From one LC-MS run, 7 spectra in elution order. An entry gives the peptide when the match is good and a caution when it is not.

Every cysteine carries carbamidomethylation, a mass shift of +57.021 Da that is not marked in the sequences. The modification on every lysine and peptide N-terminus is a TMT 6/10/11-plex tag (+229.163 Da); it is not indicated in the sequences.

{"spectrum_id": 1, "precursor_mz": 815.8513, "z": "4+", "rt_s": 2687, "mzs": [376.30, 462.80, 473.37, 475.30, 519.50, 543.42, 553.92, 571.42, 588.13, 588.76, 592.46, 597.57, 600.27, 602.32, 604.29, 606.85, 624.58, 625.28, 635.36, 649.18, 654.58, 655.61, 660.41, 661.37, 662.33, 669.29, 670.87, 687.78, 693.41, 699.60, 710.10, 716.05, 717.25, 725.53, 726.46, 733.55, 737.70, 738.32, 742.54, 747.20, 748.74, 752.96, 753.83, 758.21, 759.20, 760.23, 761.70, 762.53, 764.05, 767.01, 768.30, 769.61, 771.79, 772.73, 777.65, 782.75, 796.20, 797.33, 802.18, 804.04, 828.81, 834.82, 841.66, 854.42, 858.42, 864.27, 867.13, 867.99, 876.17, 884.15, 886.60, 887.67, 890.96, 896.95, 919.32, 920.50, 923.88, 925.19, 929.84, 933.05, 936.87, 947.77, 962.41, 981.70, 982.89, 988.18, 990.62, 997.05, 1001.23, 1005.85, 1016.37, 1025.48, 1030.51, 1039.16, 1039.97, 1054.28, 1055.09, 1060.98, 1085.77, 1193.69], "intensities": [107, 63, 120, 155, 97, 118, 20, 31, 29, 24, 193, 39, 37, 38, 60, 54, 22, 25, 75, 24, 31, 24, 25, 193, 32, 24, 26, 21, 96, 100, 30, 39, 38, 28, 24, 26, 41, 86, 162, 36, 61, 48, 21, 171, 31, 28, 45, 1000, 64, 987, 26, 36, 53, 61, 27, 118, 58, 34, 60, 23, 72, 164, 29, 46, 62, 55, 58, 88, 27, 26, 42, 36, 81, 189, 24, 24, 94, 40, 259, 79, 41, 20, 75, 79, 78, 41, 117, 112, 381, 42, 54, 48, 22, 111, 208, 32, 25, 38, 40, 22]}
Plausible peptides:
1) EEHGIELSS[Phospho]PRHS[Phospho]DNPS[Phospho]EEGEVK (40%)
2) EEHGIELS[Phospho]S[Phospho]PRHSDNPS[Phospho]EEGEVK (40%)
3) EEHGIELS[Phospho]SPRHS[Phospho]DNPS[Phospho]EEGEVK (15%)
The fragments leave the site open.
Protein match: Chromodomain-helicase-DNA-binding protein 2 (CHD2, O14647) | Taxon: Homo sapiens | Precursor neutral mass: 3259.376 Da
Fragment annotation, taking the likeliest candidate:
ion	m/z
y1	376.30
y2	475.30
y3	604.29
y4	661.37
b3	625.28
b7(2+)	519.50
y8-98(2+)	543.42
b15-98(2+)	990.62
b19-98(3+)	834.82
b21-98(3+)	896.95
y8(2+) or y13-98(3+)	592.46
b16-98(2+) or b15(2+)	1039.16
y4 isotope	662.33

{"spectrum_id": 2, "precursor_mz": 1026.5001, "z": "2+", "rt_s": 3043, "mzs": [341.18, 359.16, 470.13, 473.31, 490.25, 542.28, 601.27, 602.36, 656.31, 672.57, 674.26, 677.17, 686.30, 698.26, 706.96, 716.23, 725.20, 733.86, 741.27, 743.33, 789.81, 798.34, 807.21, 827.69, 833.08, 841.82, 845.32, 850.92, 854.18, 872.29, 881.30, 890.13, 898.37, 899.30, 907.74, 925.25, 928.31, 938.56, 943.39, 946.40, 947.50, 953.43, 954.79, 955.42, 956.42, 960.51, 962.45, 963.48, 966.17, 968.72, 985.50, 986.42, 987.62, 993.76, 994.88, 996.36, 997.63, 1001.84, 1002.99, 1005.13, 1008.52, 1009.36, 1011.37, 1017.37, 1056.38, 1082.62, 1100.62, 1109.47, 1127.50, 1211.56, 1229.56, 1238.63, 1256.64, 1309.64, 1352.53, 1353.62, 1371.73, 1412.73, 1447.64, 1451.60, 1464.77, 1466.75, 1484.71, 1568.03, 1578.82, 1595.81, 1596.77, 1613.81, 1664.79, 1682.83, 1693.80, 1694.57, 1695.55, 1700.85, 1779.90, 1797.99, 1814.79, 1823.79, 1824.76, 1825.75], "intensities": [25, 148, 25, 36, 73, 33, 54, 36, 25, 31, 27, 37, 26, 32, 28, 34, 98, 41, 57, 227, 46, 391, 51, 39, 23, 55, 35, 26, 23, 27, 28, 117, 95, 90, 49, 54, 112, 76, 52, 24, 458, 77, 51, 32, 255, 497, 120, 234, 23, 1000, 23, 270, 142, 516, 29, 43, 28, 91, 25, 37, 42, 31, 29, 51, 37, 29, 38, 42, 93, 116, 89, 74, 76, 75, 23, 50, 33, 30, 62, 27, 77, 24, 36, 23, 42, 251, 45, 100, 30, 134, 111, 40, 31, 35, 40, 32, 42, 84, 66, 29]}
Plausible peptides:
1) ENS[Phospho]REALAEAALESPR (98%)
Calculated mass: 2050.9888 Da | Intensity explained: 28% | Bonds covered: 8 of 15 | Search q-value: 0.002 | Protein match: Na(+)/H(+) exchange regulatory cofactor NHE-RF1 (NHERF1, O14745) | Taxon: Homo sapiens | Precursor neutral mass: 2050.986 Da
Fragment annotation:
ion	m/z
y5	601.27
y7	743.33
y9	943.39
y11	1127.50
y12	1256.64
y13	1412.73
y13(2+)	706.96
b2	473.31
b6	996.36
b7	1109.47
b9	1309.64
b11	1451.60
y3-18	341.18
y4-18	470.13
y12-18	1238.63
b3-98	542.28
b4-98	698.26
b6-98	898.37
b7-98	1011.37
b8-98	1082.62
b9-98	1211.56
b11-98	1353.62
b12-98	1466.75
b12-98(2+)	733.86
b14-98	1682.83
b15-98	1779.90
y3 or b1	359.16
b13-98(2+) or y15-98(2+)	798.34
y15-98 or b13-98	1595.81
y15 or b13	1693.80

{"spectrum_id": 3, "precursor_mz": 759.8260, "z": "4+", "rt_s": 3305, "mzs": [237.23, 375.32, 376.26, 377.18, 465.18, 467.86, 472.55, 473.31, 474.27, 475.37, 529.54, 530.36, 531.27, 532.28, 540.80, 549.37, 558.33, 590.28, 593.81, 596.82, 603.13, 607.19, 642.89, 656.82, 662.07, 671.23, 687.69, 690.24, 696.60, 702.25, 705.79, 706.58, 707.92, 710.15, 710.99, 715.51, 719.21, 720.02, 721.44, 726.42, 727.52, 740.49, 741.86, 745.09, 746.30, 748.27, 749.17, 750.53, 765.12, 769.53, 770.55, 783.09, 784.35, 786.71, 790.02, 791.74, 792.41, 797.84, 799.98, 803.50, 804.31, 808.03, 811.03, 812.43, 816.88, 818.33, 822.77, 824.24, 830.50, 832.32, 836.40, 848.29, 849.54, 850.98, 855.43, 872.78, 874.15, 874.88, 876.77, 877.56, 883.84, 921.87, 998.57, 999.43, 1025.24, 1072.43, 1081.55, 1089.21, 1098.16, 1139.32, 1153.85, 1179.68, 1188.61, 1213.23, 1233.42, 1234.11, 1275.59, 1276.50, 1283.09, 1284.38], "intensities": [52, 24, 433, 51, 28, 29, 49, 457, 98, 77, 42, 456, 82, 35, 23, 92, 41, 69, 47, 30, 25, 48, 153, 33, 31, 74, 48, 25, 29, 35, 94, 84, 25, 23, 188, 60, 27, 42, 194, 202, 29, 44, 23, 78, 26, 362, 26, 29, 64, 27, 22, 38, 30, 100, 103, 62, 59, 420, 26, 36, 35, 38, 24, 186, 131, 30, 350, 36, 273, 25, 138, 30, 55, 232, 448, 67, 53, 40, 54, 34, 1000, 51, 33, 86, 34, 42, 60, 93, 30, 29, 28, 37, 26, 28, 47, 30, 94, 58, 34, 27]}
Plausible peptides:
1) DEEQS[Phospho]EADAGS[Phospho]GPPT[Phospho]PGPTTLGPK (70%)
2) DEEQS[Phospho]EADAGS[Phospho]GPPTPGPTT[Phospho]LGPK (15%)
The fragments leave the site open.
Protein match: Helicase SRCAP (SRCAP, Q6ZRS2) | Taxon: Homo sapiens | Precursor neutral mass: 3035.275 Da
Fragment annotation, taking the likeliest candidate:
ion	m/z
y1	376.26
y2	473.31
y3	530.36
b9	1284.38
b9(2+)	642.89
y5-18	726.42
y10-98	1179.68
b11-98(2+)	705.79
b13-18(2+)	822.77
b15-98(2+)	921.87
y1 isotope	377.18
y3 isotope	531.27
y5-18 isotope	727.52

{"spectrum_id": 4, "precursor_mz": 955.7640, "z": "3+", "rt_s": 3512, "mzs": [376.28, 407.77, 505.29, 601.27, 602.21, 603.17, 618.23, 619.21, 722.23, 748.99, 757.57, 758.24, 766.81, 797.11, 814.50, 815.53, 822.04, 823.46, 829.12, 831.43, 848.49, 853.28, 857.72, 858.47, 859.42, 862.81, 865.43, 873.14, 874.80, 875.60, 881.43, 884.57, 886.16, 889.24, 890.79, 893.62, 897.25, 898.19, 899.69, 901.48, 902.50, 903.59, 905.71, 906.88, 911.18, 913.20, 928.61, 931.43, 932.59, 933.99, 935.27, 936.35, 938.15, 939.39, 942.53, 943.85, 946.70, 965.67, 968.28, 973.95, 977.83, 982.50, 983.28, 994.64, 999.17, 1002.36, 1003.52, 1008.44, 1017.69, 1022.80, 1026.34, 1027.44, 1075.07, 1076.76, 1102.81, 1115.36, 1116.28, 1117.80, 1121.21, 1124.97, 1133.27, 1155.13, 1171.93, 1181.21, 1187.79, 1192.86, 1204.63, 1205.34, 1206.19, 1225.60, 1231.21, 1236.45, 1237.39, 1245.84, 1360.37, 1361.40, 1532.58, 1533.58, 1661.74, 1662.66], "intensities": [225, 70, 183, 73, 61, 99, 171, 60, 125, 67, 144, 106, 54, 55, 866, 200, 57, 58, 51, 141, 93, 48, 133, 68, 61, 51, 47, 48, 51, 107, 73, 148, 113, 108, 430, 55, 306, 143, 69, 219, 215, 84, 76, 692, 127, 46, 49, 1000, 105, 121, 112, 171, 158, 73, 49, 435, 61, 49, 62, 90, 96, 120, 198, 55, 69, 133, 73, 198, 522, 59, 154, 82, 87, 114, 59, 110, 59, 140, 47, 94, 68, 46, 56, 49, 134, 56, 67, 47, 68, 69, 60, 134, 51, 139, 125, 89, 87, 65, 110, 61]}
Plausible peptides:
1) SSSN[Deamidated]DSVDEET[Phospho]AESDTSPVLEK (90%)
Calculated mass: 2864.2742 Da | Intensity explained: 44% | Bonds covered: 10 of 21 | Protein match: Protein SCAF11 (SCAF11, Q99590) | Taxon: Homo sapiens | Precursor neutral mass: 2864.270 Da
Fragment annotation:
ion	m/z
y1	376.28
y2	505.29
y3	618.23
y5	814.50
y5(2+)	407.77
y6	901.48
y9	1204.63
y13(2+)	857.72
b12	1532.58
b12(2+)	766.81
b13	1661.74
b13(2+)	831.43
b14(2+)	874.80
b16(2+)	983.28
b17(2+)	1026.34
b18(2+)	1075.07
b20(2+)	1181.21
b21(2+)	1245.84
y6-17	884.57
y15-98(2+)	931.43
b11-18(2+)	722.23
b16-98(2+)	933.99
b16-18(2+)	973.95
b17-98(2+)	977.83
b17-18(2+)	1017.69
b20-18(2+)	1171.93
b21-18(2+)	1236.45
y3 isotope	619.21
y5 isotope	815.53
b12 isotope	1533.58
b13 isotope	1662.66

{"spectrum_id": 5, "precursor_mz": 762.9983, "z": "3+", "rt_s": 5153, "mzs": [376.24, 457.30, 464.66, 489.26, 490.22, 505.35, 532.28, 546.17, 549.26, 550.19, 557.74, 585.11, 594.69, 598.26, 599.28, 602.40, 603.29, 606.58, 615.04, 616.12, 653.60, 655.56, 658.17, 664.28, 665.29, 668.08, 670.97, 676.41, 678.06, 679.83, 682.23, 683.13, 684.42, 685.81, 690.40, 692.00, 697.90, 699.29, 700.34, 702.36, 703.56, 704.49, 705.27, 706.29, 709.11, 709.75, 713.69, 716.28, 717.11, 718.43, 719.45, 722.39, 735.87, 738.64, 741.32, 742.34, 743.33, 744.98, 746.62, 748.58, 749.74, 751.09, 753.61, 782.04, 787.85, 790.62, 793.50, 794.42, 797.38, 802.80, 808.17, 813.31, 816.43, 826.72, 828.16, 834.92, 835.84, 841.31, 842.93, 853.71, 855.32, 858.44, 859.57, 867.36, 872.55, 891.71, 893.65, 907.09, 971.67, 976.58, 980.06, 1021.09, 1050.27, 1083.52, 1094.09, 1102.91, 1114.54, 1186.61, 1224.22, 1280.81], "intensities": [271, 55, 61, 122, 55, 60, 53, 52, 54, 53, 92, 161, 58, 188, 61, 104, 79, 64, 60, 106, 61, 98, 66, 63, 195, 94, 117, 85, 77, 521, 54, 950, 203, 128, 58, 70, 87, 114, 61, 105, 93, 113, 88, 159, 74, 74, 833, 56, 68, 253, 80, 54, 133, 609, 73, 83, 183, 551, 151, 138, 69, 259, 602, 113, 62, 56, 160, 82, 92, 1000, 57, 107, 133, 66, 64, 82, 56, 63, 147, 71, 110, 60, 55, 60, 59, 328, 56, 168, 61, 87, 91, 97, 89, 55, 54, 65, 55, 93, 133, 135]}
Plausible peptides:
1) ASPITNDGEDEFVPS[Phospho]DGLD (90%)
Calculated mass: 2285.9780 Da | Intensity explained: 32% | Bonds covered: 8 of 18 | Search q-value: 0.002 | Protein match: DNA topoisomerase 2-beta (TOP2B, Q02880) | Taxon: Homo sapiens | Precursor neutral mass: 2285.973 Da
Fragment annotation:
ion	m/z
y6	683.13
b4	598.26
b5	699.29
b6	813.31
b9	1114.54
b9(2+)	557.74
b11(2+)	679.83
b12(2+)	753.61
b13(2+)	802.80
b17(2+)	1021.09
y6-98	585.11
y6-18	665.29
y7-98	684.42
b11-18(2+)	670.97
a3	457.30
b4 isotope	599.28
b5 isotope	700.34

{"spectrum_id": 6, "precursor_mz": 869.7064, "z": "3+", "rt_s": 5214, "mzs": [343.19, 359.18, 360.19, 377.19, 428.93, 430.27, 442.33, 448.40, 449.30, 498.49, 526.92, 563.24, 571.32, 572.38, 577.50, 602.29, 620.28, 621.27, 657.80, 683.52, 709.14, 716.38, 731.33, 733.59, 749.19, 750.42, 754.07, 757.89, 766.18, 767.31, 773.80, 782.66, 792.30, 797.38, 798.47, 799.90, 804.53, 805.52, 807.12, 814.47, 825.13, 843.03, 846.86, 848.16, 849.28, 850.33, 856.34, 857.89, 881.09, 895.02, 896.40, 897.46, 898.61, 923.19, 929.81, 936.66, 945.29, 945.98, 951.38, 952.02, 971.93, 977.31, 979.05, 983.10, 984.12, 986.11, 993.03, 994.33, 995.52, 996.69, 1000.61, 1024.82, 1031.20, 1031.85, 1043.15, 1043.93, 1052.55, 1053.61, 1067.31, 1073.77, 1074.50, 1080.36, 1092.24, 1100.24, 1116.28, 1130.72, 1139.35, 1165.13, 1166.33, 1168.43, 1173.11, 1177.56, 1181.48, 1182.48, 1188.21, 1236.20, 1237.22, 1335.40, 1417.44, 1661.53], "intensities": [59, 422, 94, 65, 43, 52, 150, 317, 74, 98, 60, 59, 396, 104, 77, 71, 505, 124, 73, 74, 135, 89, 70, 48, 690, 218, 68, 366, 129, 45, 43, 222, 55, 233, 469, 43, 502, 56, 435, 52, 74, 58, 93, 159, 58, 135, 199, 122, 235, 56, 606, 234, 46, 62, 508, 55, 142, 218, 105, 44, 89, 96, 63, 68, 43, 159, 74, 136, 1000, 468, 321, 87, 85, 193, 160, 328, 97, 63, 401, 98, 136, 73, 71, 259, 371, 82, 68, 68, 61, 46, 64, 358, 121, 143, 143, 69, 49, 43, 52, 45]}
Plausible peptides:
1) ENLPVS[Phospho]S[Phospho]DGNLPQQAAS[Phospho]APSR (50%)
Precursor neutral mass: 2606.097 Da
Fragment annotation:
ion	m/z
y4	430.27
y9	995.52
y9(2+)	498.49
b4	683.52
b12(2+)	807.12
y8-17	850.33
y9-18	977.31
y10-18	1074.50
b11-18(2+)	749.19
b12-98(2+)	757.89
y3 or b1	359.18
y9 isotope	996.69

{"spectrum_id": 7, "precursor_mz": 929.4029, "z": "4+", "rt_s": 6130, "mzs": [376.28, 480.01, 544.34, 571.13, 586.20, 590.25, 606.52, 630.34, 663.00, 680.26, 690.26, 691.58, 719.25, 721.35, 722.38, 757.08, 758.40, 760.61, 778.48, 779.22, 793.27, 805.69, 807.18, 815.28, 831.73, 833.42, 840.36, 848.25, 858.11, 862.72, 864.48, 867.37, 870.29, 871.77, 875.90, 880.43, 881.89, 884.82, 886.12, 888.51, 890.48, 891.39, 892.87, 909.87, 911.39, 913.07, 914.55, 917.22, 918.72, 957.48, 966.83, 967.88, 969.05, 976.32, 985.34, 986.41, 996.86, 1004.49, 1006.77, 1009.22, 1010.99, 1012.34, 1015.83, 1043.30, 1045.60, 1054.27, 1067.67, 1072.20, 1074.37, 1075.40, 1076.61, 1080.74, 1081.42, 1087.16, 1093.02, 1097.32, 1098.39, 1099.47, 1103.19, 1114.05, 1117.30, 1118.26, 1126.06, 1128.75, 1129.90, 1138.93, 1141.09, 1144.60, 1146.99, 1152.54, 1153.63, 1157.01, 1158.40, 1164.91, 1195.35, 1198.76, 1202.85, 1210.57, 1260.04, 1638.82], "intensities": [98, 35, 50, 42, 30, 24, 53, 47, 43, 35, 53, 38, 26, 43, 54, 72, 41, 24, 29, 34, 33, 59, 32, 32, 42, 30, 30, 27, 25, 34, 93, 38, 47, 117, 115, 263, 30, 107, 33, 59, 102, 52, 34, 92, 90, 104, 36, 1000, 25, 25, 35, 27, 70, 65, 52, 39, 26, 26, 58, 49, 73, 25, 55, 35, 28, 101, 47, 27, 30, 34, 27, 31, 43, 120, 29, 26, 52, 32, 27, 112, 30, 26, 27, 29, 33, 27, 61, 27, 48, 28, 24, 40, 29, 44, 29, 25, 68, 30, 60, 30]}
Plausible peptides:
1) DETDSPTVHLGLDS[Phospho]DS[Phospho]ESELVIDLGEDHSGR at M+1 (35%)
2) DETDSPTVHLGLDS[Phospho]DSES[Phospho]ELVIDLGEDHSGR at M+1 (30%)
3) DETDSPTVHLGLDSDS[Phospho]ES[Phospho]ELVIDLGEDHSGR at M+1 (10%)
4) DETDS[Phospho]PT[Phospho]VHLGLDSDSESELVIDLGEDHSGR at M+1 (5%)
The fragments leave the site open.
Protein match: MYND-type zinc finger-containing chromatin reader ZMYND8 (ZMYND8, Q9ULU4) | Taxon: Homo sapiens | Precursor neutral mass: 3713.582 Da (M+1 peak)
Fragment annotation, taking the likeliest candidate:
ion	m/z
y5	571.13
y8	870.29
y9	985.34
y10	1098.39
b4	690.26
b8	1074.37
b7-18	957.48
b17-98(2+)	1045.60
y9 isotope	986.41
y10 isotope	1099.47

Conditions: The biological material was derived from Homo sapiens. Proteins were proteolysed with trypsin. Which instrument and fragmentation? Orbitrap Fusion Lumos and CID. Expect fragment mass errors of up to 0.5 m/z.